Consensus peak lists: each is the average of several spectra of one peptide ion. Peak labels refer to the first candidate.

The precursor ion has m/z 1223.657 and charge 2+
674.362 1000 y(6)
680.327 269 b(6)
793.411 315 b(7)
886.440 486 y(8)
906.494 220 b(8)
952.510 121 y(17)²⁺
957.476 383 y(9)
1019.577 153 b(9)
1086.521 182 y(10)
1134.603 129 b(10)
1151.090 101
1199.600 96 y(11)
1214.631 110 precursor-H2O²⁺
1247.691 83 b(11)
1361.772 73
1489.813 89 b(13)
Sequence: AQETIHLLLDLLEAPDPSTLEK - almost certain, 99%
Modifications: none
Intensity explained: 95%
Organism: Zea mays

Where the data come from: Sample source (organism): Zea mays. Fragmentation mode: CID.